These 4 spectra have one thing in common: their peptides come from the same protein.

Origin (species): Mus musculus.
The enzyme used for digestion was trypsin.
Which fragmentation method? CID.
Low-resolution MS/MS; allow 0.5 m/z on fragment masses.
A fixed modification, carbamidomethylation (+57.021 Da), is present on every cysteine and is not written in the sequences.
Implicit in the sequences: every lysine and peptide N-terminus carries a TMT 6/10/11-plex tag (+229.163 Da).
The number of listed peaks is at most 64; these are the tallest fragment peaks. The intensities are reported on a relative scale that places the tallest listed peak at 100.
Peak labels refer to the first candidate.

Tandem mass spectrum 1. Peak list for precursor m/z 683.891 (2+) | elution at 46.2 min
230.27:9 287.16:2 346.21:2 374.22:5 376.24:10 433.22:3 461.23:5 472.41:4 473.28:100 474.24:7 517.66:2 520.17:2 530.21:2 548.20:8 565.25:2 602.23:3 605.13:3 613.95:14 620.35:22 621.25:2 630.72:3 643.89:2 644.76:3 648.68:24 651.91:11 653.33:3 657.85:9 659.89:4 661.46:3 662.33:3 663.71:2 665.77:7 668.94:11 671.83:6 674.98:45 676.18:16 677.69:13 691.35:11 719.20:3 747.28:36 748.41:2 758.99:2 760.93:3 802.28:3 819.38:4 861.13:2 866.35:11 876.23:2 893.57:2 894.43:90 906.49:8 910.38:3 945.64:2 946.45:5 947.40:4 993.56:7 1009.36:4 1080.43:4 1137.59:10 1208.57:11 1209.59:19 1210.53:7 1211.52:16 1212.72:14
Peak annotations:
* 287.16 = b1
* 374.22 = b2
* 376.24 = y1
* 433.22 = a3
* 461.23 = b3
* 473.28 = y2
* 474.24 = y2 isotope
* 530.21 = b4-H2O
* 548.20 = b4
* 620.35 = y3
* 621.25 = y3 isotope
* 674.98 = prec-H2O 2+
* 691.35 = y4
* 747.28 = b6
* 748.41 = b6 isotope
* 819.38 = y5
* 894.43 = b7
* 906.49 = y6
* 993.56 = y7
Ranked matches:
* GSSSQAFPK (99%)

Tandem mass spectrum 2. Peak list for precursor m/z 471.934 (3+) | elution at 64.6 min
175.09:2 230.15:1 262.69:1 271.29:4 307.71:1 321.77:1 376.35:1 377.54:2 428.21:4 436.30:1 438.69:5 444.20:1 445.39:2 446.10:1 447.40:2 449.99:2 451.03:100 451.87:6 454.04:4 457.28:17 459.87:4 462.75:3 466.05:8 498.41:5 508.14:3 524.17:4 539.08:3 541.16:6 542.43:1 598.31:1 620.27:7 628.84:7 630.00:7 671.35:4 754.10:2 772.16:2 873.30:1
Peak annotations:
* 271.29 = y4 2+
* 428.21 = b5-H2O 2+
* 466.05 = prec-H2O 3+
* 508.14 = b2
* 524.17 = y4-NH3
* 541.16 = y4
* 620.27 = b8 2+
* 671.35 = b3
* 873.30 = b5
Ranked matches:
* FMYTTPLRR (99%)

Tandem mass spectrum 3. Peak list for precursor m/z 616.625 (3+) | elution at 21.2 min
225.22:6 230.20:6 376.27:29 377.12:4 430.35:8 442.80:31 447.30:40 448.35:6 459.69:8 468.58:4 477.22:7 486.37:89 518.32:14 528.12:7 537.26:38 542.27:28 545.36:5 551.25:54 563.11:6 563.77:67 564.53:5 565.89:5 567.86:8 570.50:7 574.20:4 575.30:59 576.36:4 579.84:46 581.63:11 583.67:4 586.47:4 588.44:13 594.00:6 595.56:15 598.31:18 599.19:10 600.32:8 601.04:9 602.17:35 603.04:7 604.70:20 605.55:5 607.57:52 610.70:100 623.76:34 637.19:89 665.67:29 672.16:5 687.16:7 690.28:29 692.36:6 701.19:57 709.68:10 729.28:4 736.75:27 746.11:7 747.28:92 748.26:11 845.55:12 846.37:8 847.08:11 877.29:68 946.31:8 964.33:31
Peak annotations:
* 376.27 = y1
* 377.12 = y1 isotope
* 430.35 = b2 or y2-NH3
* 442.80 = y7 2+
* 447.30 = y2
* 448.35 = y2 isotope
* 486.37 = y8 2+
* 518.32 = y3
* 542.27 = b8-H2O 2+
* 551.25 = b8 2+
* 575.30 = y4
* 576.36 = y4 isotope
* 579.84 = b9 2+
* 602.17 = b4
* 603.04 = b4 isotope
* 610.70 = prec-H2O 3+
* 623.76 = y10 2+
* 637.19 = b10 2+
* 665.67 = b11 2+
* 690.28 = y5
* 701.19 = b12 2+
* 709.68 = y12 2+
* 729.28 = y6-H2O
* 736.75 = b13 2+
* 747.28 = y6
* 748.26 = y6 isotope
* 877.29 = b6
* 946.31 = b7-H2O
* 964.33 = b7
Ranked matches:
* AEGDCDSHGDGAAK (99%)

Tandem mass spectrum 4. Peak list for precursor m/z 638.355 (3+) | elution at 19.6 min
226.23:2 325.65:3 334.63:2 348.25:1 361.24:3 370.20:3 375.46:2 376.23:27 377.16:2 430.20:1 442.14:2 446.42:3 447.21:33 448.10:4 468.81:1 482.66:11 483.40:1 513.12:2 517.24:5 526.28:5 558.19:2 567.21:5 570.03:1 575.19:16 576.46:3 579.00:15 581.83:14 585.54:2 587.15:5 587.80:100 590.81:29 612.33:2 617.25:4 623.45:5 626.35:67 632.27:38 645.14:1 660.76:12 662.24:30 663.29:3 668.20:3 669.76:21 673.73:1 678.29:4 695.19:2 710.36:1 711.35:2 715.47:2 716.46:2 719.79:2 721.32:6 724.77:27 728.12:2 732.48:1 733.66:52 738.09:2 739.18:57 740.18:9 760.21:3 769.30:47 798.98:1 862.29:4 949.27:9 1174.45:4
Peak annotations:
* 370.20 = b5 2+
* 376.23 = y1
* 377.16 = y1 isotope
* 447.21 = y2
* 448.10 = y2 isotope
* 482.66 = b7 2+
* 517.24 = b8-H2O 2+
* 526.28 = b8 2+
* 567.21 = b3
* 575.19 = y3
* 579.00 = y9-H2O 2+ or y9-NH3 2+
* 581.83 = b9-H2O 2+
* 587.80 = y9 2+
* 590.81 = b9 2+
* 617.25 = b10-H2O 2+
* 623.45 = y10 2+
* 626.35 = b10 2+
* 632.27 = prec-H2O 3+
* 660.76 = b11-H2O 2+
* 662.24 = y4
* 663.29 = y4 isotope
* 668.20 = b4
* 669.76 = b11 2+
* 721.32 = b5-H2O
* 724.77 = b12-H2O 2+
* 733.66 = b12 2+
* 739.18 = b5
* 740.18 = b5 isotope
* 760.21 = b13-H2O 2+
* 769.30 = b13 2+
* 862.29 = y6
* 949.27 = y7
* 1174.45 = y9
Ranked matches:
* VTHTAPQSEASQAK (99%)

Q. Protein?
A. Neuron navigator 3 (Nav3, Q80TN7).